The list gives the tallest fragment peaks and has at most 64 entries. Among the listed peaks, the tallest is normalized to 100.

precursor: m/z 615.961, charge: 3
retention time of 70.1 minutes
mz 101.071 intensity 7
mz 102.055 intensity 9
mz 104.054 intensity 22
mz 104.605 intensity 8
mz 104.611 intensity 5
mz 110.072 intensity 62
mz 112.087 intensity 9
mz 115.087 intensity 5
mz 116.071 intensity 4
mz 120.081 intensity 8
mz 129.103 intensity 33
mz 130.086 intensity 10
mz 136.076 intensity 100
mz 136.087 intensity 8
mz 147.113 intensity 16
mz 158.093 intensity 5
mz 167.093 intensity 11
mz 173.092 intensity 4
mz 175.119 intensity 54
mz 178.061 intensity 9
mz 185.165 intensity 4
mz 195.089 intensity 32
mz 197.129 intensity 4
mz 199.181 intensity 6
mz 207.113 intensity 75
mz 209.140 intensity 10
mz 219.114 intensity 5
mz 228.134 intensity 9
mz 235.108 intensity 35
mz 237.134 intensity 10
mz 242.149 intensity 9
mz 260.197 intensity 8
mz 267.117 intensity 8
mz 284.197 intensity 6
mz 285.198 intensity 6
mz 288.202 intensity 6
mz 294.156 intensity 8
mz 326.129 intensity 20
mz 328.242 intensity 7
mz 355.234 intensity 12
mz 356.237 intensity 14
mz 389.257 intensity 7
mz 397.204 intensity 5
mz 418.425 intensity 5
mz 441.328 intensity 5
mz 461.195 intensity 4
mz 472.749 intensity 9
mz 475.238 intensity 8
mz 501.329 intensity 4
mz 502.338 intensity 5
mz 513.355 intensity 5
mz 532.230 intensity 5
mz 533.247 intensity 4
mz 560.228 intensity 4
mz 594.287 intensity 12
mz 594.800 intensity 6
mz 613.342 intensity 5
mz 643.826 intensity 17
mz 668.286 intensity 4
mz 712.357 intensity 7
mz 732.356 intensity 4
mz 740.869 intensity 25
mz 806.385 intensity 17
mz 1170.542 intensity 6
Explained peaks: {"175.119": "y1+", "501.329": "y4+", "472.749": "y8++", "594.287": "y10++", "643.826": "y11++", "712.357": "y12++", "740.869": "y13++", "806.385": "y14++", "235.108": "b2+", "560.228": "b5+", "158.093": "y1-NH3+", "613.342": "y5-NH3+", "1170.542": "y10-NH3+", "732.356": "y13-NH3++", "207.113": "a2+", "532.230": "a5+", "167.093": "int GH-CO", "195.089": "int GH", "209.140": "int HV-CO", "228.134": "int VQ", "237.134": "int HV", "294.156": "int GHV", "326.129": "int MGH", "101.071": "imm. Q", "102.055": "imm. E", "104.054": "imm. M", "110.072": "imm. H", "112.087": "imm. R-NH3", "136.076": "imm. Y"}
Peptide: AYMGHVQDNAEEAVRR, 99%
Modified residues: none
Monoisotopic mass: 1844.8588 Da
Cleavages seen: 8 of 15
From protein: Hydantoinase B/oxoprolinase (L490_2794, A0ABR4RJK1)
Location: 901-916
Neutral mass: 1844.861 Da

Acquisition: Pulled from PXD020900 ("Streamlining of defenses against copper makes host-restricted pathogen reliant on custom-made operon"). The sample was taken from Bordetella bronchiseptica. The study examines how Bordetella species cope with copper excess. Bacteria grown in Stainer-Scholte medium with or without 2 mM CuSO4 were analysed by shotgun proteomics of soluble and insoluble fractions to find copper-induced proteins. The sample: material: cells; medium: Stainer-Scholte medium. Digestion was done with trypsin. Source instrument: Q Exactive.